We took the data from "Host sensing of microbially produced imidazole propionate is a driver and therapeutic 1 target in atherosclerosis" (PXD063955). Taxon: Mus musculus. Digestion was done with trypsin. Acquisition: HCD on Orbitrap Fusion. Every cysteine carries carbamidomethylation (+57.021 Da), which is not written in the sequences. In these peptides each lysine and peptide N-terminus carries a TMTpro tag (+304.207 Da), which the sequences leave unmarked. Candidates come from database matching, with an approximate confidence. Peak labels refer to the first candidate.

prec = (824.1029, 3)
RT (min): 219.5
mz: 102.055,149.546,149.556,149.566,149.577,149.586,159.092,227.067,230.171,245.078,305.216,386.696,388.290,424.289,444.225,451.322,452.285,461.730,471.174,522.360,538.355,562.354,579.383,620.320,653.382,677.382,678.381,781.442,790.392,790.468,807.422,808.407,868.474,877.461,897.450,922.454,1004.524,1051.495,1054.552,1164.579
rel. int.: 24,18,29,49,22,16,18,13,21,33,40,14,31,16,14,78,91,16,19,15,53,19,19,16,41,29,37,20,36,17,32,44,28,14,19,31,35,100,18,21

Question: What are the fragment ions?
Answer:
mz,ion
451.322,y1
579.383,y2
781.442,y4
868.474,y5
1054.552,y6
620.320,b3
808.407,b5
1004.524,b7
562.354,y2-NH3
677.382,y3-NH3
790.392,b5-H2O
102.055,imm(E)
159.092,imm(W)
305.216,cleaved tag

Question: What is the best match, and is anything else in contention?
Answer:
#1 AEDTSPVIGELWSSDQK [confident]
Probably co-isolated: FPEEDEILEKDEALEDEDSK/4 at m/z 823.93, with y2 538.355, y3 653.382, b3 678.381, b4 807.422, y5 897.450, b5 922.454, b6 1051.495, b7 1164.579